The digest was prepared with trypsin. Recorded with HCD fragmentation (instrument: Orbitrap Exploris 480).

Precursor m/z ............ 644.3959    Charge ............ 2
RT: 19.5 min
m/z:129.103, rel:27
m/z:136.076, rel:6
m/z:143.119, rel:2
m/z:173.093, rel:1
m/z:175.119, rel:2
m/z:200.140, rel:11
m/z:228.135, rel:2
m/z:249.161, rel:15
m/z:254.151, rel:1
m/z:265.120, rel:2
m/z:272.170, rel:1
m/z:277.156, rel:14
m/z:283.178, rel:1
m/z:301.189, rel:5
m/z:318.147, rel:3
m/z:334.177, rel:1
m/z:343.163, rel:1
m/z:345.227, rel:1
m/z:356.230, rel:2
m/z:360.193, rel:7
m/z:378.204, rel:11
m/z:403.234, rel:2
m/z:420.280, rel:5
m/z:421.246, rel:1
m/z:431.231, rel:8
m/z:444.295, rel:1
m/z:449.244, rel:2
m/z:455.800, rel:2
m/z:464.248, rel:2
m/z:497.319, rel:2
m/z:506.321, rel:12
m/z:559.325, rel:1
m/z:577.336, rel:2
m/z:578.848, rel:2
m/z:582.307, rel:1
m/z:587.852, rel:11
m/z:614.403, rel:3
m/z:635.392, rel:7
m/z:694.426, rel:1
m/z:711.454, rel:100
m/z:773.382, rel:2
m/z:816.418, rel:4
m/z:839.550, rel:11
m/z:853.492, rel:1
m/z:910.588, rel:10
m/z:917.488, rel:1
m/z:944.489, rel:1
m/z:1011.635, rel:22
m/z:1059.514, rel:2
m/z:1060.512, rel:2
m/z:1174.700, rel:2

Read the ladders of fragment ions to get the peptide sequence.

Converting the precursor at m/z 644.3959 (2+) to neutral mass gives 1286.777 Da.

y fragments, read from the C-terminus, starting with one water and one proton (19.018):
y1 175.119: +156.101 = R
y3 345.227: +170.108 = a gap (could be A + V, or G + L/I, in either order)
y4 444.295: +99.068 = V
y6 614.403: +170.108 = a gap (could be A + V, or G + L/I, in either order)
y7 711.454: +97.051 = P
y8 839.550: +128.096 = K
y9 910.588: +71.038 = A
y10 1011.635: +101.047 = T
y11 1174.700: +163.065 = Y
Remainder from the last y ion to MH+: 113.08 = L/I

b ions: N-terminus first, starting mass one proton (1.007):
b2 277.156: +276.149 = a gap (could be L/I + Y, in either order)
b3 378.204: +101.048 = T
b4 449.244: +71.040 = A
b5 577.336: +128.092 = K

The steps fix LYTAKP[170.108]V[170.108]R, where a mass stands for residues that they leave open. Any L could be I.

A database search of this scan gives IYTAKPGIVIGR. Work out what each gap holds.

GI weighs 170.106, for the gap of 170.108.
IG weighs 170.106, for the gap of 170.108.
The whole peptide comes to 1286.771 Da, against 1286.777 measured.

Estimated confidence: 0.99
Explained peaks:
y1: 175.119
y3: 345.227
y4: 444.295
y6: 614.403
y7: 711.454
y7++: 356.230
y8: 839.550
y8++: 420.280
y9: 910.588
y9++: 455.800
y10: 1011.635
y10++: 506.321
y11: 1174.700
y11++: 587.852
b2: 277.156
b3: 378.204
b4: 449.244
b5: 577.336
y7-NH3: 694.426
y10-H2O++: 497.319
y11-H2O++: 578.848
b3-H2O: 360.193
b4-H2O: 431.231
b5-H2O: 559.325
a2: 249.161
a4: 421.246
parent-H2O++: 635.392
int(TA): 173.093
int(AK): 200.140
int(YT): 265.120
int(KPG): 283.178
int(TAK): 301.189
Imm-Y: 136.076